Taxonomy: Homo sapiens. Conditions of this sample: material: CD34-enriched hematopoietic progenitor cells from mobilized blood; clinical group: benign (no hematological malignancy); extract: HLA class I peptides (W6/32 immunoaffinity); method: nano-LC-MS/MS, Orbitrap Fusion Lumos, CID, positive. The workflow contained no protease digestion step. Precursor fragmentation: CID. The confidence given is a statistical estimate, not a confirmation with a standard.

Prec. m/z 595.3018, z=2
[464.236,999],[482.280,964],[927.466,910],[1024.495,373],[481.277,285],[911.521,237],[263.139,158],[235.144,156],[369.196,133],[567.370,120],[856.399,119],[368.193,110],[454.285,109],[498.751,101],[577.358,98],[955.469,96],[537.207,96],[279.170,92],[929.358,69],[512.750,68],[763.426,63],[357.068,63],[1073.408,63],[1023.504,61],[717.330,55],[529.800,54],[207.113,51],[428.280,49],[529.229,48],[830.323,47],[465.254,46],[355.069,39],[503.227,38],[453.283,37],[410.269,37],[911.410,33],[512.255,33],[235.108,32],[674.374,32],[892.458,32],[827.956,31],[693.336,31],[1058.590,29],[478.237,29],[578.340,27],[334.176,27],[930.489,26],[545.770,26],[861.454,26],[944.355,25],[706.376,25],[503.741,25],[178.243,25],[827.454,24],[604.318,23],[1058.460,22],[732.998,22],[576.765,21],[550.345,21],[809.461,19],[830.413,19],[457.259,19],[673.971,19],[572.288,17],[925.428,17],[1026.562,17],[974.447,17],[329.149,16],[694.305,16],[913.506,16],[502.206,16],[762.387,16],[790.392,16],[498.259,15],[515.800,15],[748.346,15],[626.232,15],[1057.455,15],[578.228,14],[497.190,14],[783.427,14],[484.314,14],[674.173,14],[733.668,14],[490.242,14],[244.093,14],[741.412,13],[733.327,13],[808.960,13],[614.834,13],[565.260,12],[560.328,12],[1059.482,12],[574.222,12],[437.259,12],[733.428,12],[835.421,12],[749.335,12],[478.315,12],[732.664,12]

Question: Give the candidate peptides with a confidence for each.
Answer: VYPLMKEYF
Reliability: very high
Also possible: none

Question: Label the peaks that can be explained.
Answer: 464.236: y7^2, 927.466: y7, 263.139: b2, 235.144: a2, 717.330: y5, 545.770: y8^2, 861.454: b7, 604.318: b5, 830.413: y6, 329.149: y2, 762.387: internal PLMKEY
Further peaks fit a co-eluting peptide: KLLEEQGIFL, 2+, precursor 595.35. Ions: 279.170: y2, 484.314: b4, 706.376: y6, 741.412: b6, 835.421: y7, 911.521: b8, 1058.590: b9